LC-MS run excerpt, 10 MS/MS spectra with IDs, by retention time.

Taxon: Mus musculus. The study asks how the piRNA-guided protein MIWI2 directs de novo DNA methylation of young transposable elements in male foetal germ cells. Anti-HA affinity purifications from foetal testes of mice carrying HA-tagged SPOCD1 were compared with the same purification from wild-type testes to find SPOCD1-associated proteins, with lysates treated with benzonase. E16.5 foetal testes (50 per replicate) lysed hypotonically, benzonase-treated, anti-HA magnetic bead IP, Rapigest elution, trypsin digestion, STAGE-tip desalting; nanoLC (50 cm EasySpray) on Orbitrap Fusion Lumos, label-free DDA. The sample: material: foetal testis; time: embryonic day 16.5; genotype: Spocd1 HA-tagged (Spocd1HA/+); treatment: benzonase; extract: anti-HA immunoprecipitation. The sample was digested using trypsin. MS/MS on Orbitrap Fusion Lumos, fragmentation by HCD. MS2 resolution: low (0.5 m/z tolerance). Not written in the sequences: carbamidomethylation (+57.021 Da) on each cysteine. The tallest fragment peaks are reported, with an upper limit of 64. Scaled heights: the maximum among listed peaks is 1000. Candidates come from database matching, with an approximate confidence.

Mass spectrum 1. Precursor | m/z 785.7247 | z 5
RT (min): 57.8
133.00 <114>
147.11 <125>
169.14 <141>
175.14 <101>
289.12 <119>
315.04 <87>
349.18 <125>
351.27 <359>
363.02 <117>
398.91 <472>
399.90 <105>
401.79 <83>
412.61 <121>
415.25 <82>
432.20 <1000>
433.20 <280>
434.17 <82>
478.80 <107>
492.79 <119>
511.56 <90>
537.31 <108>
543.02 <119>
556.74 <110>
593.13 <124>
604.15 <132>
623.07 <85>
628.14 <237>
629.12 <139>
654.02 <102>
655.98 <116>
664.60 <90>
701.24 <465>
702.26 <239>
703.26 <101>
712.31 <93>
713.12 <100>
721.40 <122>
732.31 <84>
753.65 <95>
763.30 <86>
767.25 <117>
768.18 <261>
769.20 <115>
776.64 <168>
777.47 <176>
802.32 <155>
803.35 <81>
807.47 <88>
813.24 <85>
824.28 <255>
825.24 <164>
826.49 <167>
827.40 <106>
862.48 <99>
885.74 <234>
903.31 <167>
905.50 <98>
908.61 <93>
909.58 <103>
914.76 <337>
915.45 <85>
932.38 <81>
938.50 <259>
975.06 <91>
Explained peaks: y(1) +R (175.14) | y(3) +PC (432.20) | y(5) +GD (604.15) | y(6) +P (701.24) | y(6)^2 (351.27) | y(7) +T (802.32) | y(7)^2 (401.79) | y(8) +T (903.31) | y(24)^3 (914.76) | b(5) (628.14) | b(7) +PV (824.28) | b(7)^2 (412.61) | b(8)^2 +C (492.79) | b(9)^2 +Q (556.74) | y(3)+i (433.20) | y(6)+i (702.26) | y(7)+i (803.35) | b(7)+i (825.24)
Peptide: LGHCCPVCQASGCTEGNSHRDHGQEWTTPGDPCR isolated at M+1
Match confidence: very strong, 98%
Explained intensity: 43%
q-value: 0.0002
Neutral mass: 3923.587 Da (M+1 peak)

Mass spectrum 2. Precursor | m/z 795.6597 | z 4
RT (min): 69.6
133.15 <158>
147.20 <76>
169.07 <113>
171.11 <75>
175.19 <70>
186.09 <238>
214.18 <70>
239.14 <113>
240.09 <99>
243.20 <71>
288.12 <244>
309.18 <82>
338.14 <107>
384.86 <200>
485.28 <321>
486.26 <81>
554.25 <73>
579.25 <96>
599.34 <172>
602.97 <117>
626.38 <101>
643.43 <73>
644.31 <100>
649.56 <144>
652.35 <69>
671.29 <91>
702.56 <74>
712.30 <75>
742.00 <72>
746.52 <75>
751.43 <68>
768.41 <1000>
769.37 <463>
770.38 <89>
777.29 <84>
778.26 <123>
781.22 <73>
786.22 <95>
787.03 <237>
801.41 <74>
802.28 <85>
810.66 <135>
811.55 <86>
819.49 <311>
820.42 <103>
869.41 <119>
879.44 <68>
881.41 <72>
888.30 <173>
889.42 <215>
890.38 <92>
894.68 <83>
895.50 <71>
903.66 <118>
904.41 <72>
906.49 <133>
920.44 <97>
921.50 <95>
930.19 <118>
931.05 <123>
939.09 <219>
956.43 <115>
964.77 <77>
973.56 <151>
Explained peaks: y(1) +R (175.19) | y(5) (485.28) | y(5)^2 (243.20) | y(7) +SV (671.29) | y(8) +P (768.41) | y(8)^2 (384.86) | y(9) +T (869.41) | y(10) +S (956.43) | y(20)^2 (920.44) | b(15)^2 (819.49) | b(16)^3 +P (579.25) | b(17)^2 +A (903.66) | b(18)^2 +A (939.09) | y(8)-17 (751.43) | b(17)-18^2 (894.68) | b(18)-18^2 (930.19) | a(2) (214.18) | y(5)+i (486.26) | y(8)+i (769.37)
Peptide: QLEEEQKQKPTGIGAPAACVSSTPSVPAAAR isolated at M+1
Match confidence: strong, 90%
Explained intensity: 43%
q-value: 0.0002
Neutral mass: 3178.610 Da (M+1 peak)

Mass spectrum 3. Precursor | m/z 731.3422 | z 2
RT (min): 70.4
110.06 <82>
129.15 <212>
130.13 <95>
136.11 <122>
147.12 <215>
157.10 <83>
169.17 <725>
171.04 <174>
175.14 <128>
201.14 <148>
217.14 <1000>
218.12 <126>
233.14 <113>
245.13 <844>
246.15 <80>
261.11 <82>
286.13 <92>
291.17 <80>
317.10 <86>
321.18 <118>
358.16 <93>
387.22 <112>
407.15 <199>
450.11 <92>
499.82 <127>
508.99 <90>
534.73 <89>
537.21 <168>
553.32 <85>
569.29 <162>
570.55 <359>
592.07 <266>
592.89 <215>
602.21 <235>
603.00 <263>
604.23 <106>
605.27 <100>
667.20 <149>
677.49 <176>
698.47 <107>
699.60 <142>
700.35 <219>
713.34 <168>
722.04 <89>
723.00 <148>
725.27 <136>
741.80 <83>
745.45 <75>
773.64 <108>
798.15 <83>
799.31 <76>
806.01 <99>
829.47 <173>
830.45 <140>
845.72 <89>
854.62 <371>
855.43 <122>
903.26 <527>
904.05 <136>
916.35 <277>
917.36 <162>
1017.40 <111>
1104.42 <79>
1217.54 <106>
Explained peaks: y(1) +K (147.12) | y(3) +SS (321.18) | y(5) +SQ[+0.9840] (537.21) | y(6) +Y (700.35) | y(7) +E (829.47) | y(8) +S (916.35) | y(9) +T (1017.40) | y(10) +S (1104.42) | y(11) +L (1217.54) | b(2) +LM (245.13) | b(3) +L (358.16) | y(1)-18 (129.15) | b(7)-17 (745.45) | a(2) (217.14) | immonium Y (136.11) | y(8)+i (917.36)
Peptide: LMLSTSEYSQ[+0.9840]SSK
Match confidence: very strong, 98%
Explained intensity: 35%
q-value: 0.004
Neutral mass: 1460.670 Da

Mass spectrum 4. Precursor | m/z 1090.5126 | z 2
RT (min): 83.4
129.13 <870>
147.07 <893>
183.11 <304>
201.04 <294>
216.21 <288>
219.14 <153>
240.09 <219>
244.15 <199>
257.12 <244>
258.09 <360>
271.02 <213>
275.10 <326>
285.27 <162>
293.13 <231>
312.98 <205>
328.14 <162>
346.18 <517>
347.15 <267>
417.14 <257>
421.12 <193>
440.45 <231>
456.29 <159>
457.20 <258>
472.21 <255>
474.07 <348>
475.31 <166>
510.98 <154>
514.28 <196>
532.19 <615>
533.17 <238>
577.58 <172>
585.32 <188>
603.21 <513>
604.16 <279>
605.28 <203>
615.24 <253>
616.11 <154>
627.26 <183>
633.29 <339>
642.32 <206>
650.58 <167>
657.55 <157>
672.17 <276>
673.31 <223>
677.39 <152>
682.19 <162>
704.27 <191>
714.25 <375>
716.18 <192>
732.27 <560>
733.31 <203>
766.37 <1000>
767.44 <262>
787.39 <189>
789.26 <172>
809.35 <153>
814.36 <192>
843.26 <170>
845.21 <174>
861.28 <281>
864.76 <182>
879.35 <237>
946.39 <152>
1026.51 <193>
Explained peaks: y(1) +K (147.07) | y(2) +Q (275.10) | y(3) +A (346.18) | y(4) +Q (474.07) | y(5) +E (603.21) | y(6) +Y (766.37) | y(7) +I (879.35) | y(8) +F (1026.51) | b(5) (417.14) | b(6) +D (532.19) | b(7) +T (633.29) | b(8) +V (732.27) | b(9) +E (861.28) | y(1)-18 (129.13) | y(2)-18 (257.12) | y(2)-17 (258.09) | y(3)-18 (328.14) | y(4)-17 (457.20) | b(4)-18 (271.02) | b(7)-18 (615.24) | b(8)-18 (714.25) | b(9)-18 (843.26) | a(8) (704.27) | b(6)+i (533.17) | b(8)+i (733.31) | y(6)+i (767.44)
Peptide: GGSSKDTVEYEFIYEQAQK isolated at M+1
Match confidence: very strong, 99%
Explained intensity: 57%
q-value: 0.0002
Neutral mass: 2179.011 Da (M+1 peak)

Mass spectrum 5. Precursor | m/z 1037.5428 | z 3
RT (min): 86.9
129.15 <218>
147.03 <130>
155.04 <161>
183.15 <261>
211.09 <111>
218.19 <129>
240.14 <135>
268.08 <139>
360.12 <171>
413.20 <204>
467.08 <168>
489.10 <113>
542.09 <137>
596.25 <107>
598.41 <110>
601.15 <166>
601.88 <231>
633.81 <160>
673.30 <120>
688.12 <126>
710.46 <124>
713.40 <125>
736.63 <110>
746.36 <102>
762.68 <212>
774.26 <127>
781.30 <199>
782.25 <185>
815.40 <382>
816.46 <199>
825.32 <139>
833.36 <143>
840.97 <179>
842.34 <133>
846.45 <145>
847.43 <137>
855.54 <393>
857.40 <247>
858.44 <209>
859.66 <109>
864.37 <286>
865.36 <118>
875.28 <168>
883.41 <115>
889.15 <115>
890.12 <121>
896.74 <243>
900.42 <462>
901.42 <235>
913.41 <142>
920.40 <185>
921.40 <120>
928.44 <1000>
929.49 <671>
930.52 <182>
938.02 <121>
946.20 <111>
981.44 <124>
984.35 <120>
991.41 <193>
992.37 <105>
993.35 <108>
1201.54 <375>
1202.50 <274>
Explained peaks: y(1) +K (147.03) | y(2) +A (218.19) | y(4) +AA (360.12) | y(5) +E (489.10) | y(7) +QE (746.36) | y(8) +S (833.36) | y(9) +S (920.40) | y(10) +A (991.41) | y(12) +PI (1201.54) | b(8) (815.40) | b(9) +L (928.44) | b(12)^2 +PGL (598.41) | b(13)^2 +A (633.81) | b(15)^2 +QE (762.68) | b(8)+i (816.46) | y(9)+i (921.40) | b(9)+i (929.49) | y(10)+i (992.37) | y(12)+i (1202.50)
Peptide: LRGTTSAQLPGLAQENATVPIASSQEEAAAK isolated at M+1
Match confidence: very strong, 98%
Explained intensity: 39%
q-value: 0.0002
Neutral mass: 3109.607 Da (M+1 peak)

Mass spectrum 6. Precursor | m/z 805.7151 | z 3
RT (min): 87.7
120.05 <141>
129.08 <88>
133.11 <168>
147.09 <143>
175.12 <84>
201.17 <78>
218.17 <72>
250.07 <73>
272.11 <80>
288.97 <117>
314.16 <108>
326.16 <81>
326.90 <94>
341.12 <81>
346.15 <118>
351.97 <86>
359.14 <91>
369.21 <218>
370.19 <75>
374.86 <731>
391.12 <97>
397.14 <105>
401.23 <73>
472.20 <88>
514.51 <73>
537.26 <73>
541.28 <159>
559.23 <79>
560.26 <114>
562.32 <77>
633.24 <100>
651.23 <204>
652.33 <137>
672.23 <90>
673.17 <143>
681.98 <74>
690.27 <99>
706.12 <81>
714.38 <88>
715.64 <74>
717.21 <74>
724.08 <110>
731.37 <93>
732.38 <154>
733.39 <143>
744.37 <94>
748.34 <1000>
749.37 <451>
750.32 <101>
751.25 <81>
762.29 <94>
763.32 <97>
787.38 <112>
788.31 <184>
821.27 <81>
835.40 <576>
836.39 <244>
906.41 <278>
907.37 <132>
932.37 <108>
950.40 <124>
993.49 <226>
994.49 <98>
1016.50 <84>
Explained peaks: y(1) +R (175.12) | y(2) +P (272.11) | y(3) +P (369.21) | y(6) +PNA (651.23) | y(6)^2 (326.16) | y(7) +P (748.34) | y(7)^2 (374.86) | y(8) +S (835.40) | y(9) +A (906.41) | y(10) +S (993.49) | b(4) (401.23) | b(4)^2 (201.17) | b(8) (821.27) | b(9) +E (950.40) | y(5)-17 (537.26) | y(7)-17 (731.37) | b(9)-18 (932.37) | immonium F (120.05) | y(3)+i (370.19) | y(7)+i (749.37) | y(8)+i (836.39) | y(9)+i (907.37) | y(10)+i (994.49)
Peptide: TSPDTTFAEPTCLSASPPNAPPR isolated at M+1
Match confidence: very strong, 99%
Explained intensity: 55%
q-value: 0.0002
Neutral mass: 2414.123 Da (M+1 peak)

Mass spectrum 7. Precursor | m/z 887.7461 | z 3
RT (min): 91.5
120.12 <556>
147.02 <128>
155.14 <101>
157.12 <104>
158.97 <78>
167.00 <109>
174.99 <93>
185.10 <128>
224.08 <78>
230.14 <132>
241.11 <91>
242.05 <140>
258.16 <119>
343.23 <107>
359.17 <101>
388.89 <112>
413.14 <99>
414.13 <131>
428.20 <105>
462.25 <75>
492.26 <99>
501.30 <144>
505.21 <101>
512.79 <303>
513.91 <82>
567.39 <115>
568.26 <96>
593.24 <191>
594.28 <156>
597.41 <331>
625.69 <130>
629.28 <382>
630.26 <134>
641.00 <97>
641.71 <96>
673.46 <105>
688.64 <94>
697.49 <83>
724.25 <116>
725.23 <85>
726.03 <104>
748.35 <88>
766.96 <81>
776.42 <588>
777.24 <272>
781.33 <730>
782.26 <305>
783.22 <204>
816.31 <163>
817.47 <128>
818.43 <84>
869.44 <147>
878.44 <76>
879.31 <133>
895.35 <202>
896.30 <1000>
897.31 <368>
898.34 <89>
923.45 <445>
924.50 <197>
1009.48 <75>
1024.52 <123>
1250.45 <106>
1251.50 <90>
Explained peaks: y(1) +R (174.99) | y(4) +TSE (492.26) | y(5) +T (593.24) | y(6) +M (724.25) | y(7) +G (781.33) | y(8) +D (896.30) | y(9) +I (1009.48) | y(9)^2 (505.21) | y(11)^2 +PS (597.41) | y(12) +G (1250.45) | y(12)^2 (625.69) | y(16)^2 (869.44) | b(3) +RSV (343.23) | b(4) +A (414.13) | b(5) +S (501.30) | b(6) +Q (629.28) | b(7) +F (776.42) | b(7)^2 (388.89) | b(8) +F (923.45) | b(8)^2 (462.25) | b(9) +T (1024.52) | b(9)^2 (512.79) | y(1)-18 (157.12) | y(8)-18 (878.44) | y(8)-17 (879.31) | a(7) (748.35) | immonium F (120.12) | b(6)+i (630.26) | b(7)+i (777.24) | y(7)+i (782.26) | y(8)+i (897.31) | b(8)+i (924.50) | y(12)+i (1251.50)
Peptide: RSVASQFFTQEEGPSIDGMTTSER isolated at M+1
Match confidence: very strong, 99%
Explained intensity: 69%
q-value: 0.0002
Neutral mass: 2660.216 Da (M+1 peak)

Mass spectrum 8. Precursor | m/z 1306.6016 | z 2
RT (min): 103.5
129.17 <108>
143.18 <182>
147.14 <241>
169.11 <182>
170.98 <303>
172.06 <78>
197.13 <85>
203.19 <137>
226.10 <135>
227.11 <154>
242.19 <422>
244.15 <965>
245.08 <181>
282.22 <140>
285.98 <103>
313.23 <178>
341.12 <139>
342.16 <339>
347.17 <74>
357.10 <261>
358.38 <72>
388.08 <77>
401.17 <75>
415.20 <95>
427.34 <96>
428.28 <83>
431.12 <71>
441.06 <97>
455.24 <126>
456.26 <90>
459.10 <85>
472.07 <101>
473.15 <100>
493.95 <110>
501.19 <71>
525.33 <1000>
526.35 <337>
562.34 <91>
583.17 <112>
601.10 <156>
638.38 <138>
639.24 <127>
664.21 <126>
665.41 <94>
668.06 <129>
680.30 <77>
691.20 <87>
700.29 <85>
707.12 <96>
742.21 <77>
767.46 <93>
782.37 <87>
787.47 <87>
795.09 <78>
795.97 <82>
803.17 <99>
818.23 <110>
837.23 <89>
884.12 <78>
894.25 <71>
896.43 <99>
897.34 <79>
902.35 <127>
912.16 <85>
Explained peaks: y(1) +K (147.14) | y(2) +P (244.15) | y(3) +I (357.10) | y(5) +PA (525.33) | y(6) +L (638.38) | y(7) +E (767.46) | y(8) +E (896.43) | b(2) +VA (170.98) | b(3) +A (242.19) | b(4) +V (341.12) | b(7) +DDE (700.29) | b(8) +S (787.47) | b(9) +D (902.35) | y(1)-18 (129.17) | y(2)-18 (226.10) | y(2)-17 (227.11) | a(2) (143.18) | a(4) (313.23) | y(5)+i (526.35)
Peptide: VAAVDDESDYQTEYEEELPAIPK isolated at M+1
Match confidence: very strong, 99%
Explained intensity: 52%
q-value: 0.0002
Neutral mass: 2611.189 Da (M+1 peak)

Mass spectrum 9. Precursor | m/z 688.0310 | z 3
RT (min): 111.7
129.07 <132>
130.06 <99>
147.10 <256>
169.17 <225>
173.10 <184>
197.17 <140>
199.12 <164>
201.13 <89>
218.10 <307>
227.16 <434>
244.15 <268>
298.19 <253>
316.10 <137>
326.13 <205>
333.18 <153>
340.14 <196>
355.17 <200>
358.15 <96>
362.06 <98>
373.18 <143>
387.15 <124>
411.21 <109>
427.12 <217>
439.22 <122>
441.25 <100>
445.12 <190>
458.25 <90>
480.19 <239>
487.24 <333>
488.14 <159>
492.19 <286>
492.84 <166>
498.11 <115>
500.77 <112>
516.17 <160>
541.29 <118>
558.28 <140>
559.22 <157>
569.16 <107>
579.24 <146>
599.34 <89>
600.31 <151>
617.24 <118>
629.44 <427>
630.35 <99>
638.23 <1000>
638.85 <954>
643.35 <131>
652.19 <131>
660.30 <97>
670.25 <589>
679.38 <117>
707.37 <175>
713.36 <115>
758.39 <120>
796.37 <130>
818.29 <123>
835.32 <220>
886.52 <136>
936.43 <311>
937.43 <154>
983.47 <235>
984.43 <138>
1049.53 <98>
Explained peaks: y(4) (487.24) | y(4)^2 (244.15) | y(5) +A (558.28) | y(6) +A (629.44) | y(7) +E (758.39) | y(9) +GA (886.52) | y(10) +P (983.47) | y(10)^2 (492.19) | b(2) +AT (173.10) | y(6)+i (630.35) | y(10)+i (984.43)
Peptide: ATGMLLQYTVPGAEAAAQLR isolated at M+1
Match confidence: strong, 90%
Explained intensity: 18%
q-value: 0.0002
Neutral mass: 2061.071 Da (M+1 peak)

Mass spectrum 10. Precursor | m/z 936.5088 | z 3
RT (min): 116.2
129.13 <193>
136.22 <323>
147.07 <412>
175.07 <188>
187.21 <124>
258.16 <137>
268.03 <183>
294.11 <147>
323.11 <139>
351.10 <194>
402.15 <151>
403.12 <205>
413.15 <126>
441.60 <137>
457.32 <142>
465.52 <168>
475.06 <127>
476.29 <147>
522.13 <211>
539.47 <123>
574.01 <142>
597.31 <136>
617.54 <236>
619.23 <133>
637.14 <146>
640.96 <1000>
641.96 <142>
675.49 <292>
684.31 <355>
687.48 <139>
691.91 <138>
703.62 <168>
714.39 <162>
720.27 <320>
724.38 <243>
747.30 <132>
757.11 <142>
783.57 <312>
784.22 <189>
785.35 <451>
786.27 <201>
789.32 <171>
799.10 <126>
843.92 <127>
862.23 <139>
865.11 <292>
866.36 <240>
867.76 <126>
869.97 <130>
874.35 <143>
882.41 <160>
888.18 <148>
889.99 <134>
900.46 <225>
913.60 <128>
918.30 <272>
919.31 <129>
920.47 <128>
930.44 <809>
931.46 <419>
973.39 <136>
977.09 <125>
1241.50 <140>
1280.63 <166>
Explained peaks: y(1) +R (175.07) | y(5) (619.23) | y(6) +T (720.27) | y(8) +PI (930.44) | y(12) (1280.63) | y(12)^2 (640.96) | y(13)^2 +S (684.31) | y(15)^2 +PT (783.57) | y(16)^2 +Y (865.11) | b(7) (785.35) | b(8) +P (882.41) | b(8)^2 (441.60) | b(11) +PVY (1241.50) | immonium Y (136.22) | b(7)+i (786.27) | y(8)+i (931.46)
Peptide: VTLKDDIPPVYPTSPGPVPITLAMER isolated at M+1
Match confidence: strong, 90%
Explained intensity: 40%
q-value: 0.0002
Neutral mass: 2806.505 Da (M+1 peak)